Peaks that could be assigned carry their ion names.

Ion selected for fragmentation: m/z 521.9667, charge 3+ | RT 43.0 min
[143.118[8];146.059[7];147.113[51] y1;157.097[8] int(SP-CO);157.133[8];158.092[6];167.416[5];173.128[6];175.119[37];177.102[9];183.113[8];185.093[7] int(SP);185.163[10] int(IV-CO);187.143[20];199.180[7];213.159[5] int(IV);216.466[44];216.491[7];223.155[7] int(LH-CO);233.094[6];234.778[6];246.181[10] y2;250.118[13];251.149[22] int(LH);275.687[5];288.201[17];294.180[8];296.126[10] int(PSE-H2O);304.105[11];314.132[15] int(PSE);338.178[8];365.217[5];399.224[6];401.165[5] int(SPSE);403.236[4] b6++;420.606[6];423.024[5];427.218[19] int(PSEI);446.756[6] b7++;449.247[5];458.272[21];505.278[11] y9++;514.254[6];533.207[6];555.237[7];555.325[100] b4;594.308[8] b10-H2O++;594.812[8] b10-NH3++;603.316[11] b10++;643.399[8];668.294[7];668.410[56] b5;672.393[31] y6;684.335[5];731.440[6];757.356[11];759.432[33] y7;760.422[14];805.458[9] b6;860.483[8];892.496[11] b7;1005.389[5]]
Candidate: [Carbamidomethyl]-RLIDLHSPSEIVK, low, 60%; else RLID[Carbamidomethyl]LHSPSEIVK, very low, 5%
Localization is not certain.

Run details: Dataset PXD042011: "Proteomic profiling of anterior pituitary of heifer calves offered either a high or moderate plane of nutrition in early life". Material from Bos taurus was analysed. Sample details: material: anterior pituitary; time: 21 weeks of age. Proteins were subjected to digestion with trypsin. Setup: Q Exactive HF, HCD.